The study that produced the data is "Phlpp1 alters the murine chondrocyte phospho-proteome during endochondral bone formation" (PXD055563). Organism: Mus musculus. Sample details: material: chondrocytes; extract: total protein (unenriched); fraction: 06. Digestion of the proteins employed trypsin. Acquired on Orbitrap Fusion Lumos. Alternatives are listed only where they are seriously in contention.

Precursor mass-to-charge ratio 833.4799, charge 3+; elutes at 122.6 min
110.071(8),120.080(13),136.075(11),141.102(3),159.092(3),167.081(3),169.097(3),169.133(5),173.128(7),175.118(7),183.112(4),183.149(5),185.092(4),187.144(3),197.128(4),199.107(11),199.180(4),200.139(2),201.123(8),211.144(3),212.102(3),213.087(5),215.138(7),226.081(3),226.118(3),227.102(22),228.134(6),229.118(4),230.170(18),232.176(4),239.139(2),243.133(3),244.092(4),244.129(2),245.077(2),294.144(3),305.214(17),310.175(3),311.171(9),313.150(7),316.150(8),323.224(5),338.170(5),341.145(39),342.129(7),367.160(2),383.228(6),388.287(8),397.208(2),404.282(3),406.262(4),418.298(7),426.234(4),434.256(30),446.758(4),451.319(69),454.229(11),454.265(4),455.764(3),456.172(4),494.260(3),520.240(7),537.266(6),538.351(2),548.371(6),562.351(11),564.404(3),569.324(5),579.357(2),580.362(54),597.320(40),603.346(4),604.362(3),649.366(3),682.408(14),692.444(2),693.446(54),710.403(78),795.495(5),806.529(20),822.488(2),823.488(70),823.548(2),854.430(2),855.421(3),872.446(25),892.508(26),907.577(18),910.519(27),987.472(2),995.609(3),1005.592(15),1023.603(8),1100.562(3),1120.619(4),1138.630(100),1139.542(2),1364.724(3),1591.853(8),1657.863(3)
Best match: (tmtpro)-EYLISLDPENLTLLEK(tmtpro), probability 99%
Chemical formula: C102[13C]14H190N20[15N]4O35
Monoisotopic mass: 2497.4177 Da
Bond coverage: 13 of 15
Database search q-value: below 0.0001
From protein: Peroxisomal carnitine O-octanoyltransferase (Crot, Q9DC50)
Residues: 253-268
Precursor neutral mass: 2497.418 Da
Peak annotations:
451.319 → y1 +K(tmtpro)
580.362 → y2 +E
693.446 → y3 +L
806.529 → y4 +L
907.577 → y5 +T
434.256 → b1 +(tmtpro)-E
597.320 → b2 +Y
710.403 → b3 +L
823.488 → b4 +I
910.519 → b5 +S
1023.603 → b6 +L
1138.630 → b7 +D
1364.724 → b9 +PE
1591.853 → b11 +NL
562.351 → y2-H2O
892.508 → b5-H2O
1005.592 → b6-H2O
1120.619 → b7-H2O
406.262 → a1
569.324 → a2
682.408 → a3
795.495 → a4
995.609 → a6
173.128 → int(IS-CO)
183.112 → int(IS-H2O)
185.092 → int(DP-CO)
187.144 → int(LT-CO)
197.128 → int(LT-H2O)
199.107 → int(PE-CO)
200.139 → int(NL-CO)
201.123 → int(IS)
213.087 → int(DP)
215.138 → int(LT)
226.081 → int(EN-H2O)
227.102 → int(PE)
228.134 → int(NL)
229.118 → int(LD)
243.133 → int(LE)
244.092 → int(EN)
316.150 → int(SLD)
341.145 → int(PEN)
342.129 → int(DPE)
454.229 → int(PENL)
456.172 → int(DPEN)
136.075 → Imm-Y
305.214 → cleaved tag